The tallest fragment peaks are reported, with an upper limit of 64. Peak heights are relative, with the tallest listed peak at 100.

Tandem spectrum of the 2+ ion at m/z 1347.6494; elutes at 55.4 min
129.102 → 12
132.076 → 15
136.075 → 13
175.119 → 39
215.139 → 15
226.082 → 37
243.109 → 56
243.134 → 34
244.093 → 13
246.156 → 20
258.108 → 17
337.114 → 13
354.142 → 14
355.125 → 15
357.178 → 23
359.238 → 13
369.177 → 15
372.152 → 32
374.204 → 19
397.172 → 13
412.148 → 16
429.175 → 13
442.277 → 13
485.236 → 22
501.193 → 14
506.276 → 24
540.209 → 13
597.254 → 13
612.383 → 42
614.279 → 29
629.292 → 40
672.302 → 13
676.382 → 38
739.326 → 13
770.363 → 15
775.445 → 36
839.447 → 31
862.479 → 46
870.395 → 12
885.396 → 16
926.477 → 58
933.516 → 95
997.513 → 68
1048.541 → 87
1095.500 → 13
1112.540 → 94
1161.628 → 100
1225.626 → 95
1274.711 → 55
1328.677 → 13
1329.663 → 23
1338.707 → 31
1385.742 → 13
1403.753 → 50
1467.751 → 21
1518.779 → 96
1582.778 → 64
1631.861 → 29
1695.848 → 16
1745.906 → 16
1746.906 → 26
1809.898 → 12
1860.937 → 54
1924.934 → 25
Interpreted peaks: y1 +R (175.119); y2 +A (246.156); y3 +I (359.238); y4 +M(+15.99) (506.276); y6 +GI (676.382); y7 +Y (839.447); y8 +S (926.477); y9 +A (997.513); y11 +ID (1225.626); y12 +I (1338.707); y13 +E (1467.751); y16 +NID (1809.898); y17 +D (1924.934); b2 +IE (243.134); b3 +N (357.178); b4 +Q (485.236); b5 +E (614.279); b7 +GV (770.363); b8 +D (885.396); y4-CH4SO (442.277); y6-CH4SO (612.383); y7-CH4SO (775.445); y8-CH4SO (862.479); y9-CH4SO (933.516); y10-CH4SO (1048.541); y11-CH4SO (1161.628); y12-CH4SO (1274.711); y13-CH4SO (1403.753); y14-CH4SO (1518.779); y15-CH4SO (1631.861); y16-CH4SO (1745.906); y17-CH4SO (1860.937); b5-NH3 (597.254); b10-NH3 (1095.500); a2 (215.139); int(EN-H2O) (226.082); int(NQ) (243.109); int(EN) (244.093); int(QE) (258.108); int(ENQ-H2O) (354.142); int(ENQ) (372.152); int(NQEG) (429.175); int(ENQE) (501.193); imm(Y) (136.075); y16-CH4SO M+1 (1746.906)
Rank 1: IENQEGVDNIDEIIDASYGIM(+15.99)IAR (99%)
Elemental formula: C114H184N30O43S
Mass error: -0.4 ppm
Intensity explained: 79%
Backbone bonds with an ion: 17 of 23
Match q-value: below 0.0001
Observed mass: 2693.284 Da

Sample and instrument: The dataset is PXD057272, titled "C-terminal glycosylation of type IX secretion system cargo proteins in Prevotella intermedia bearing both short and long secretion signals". The sample was prepared from Prevotella intermedia ATCC 25611 = DSM 20706. The proteins were cleaved with trypsin. Tandem mass spectra were obtained on Orbitrap Fusion Lumos.